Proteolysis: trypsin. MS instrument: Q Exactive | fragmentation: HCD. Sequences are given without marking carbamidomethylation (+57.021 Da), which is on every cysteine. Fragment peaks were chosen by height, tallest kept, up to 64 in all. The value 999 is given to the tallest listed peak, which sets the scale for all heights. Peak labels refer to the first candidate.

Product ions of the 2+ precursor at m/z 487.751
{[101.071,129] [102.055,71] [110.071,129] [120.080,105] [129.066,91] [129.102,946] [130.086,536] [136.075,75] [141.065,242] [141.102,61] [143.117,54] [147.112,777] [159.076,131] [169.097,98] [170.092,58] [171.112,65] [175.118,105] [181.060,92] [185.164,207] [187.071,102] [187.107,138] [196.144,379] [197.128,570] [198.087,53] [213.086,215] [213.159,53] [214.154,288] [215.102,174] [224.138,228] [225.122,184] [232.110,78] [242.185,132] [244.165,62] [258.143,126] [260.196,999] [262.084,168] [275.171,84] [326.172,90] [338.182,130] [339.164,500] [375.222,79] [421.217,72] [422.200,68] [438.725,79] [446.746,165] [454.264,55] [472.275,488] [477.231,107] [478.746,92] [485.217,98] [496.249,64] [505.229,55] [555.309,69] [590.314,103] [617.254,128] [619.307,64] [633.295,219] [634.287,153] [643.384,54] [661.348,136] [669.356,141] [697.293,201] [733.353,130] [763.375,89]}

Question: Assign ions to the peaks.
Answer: a1 (101.071), y1-H2O (129.102), y1-NH3 (130.086), y1 (147.112), internal-PD (213.086), a2 (214.154), b2-H2O (224.138), b2-NH3 (225.122), y2-H2O (242.185), y2 (260.196), internal-NM[Oxidation] (262.084), internal-PDL (326.172), b3-H2O (338.182), b3-NH3 (339.164), y3 (375.222), y4-H2O (454.264), y4 (472.275), p-H2O²⁺ (478.746), b4-H2O (485.217), y5-CH4SO (555.309), y5 (619.307), y6-CH4SO (669.356), b6-H2O (697.293), y6 (733.353)

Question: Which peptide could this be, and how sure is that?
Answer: QLNM[Oxidation]PDLK, near certain, 99%

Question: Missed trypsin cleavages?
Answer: Zero missed sites.

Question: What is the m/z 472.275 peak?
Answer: m/z 472.275 is due to y4, that is, the last 4 residues (PDLK), charge 1+.

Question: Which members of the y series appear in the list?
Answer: y1, y2, y3, y4, y5 and y6.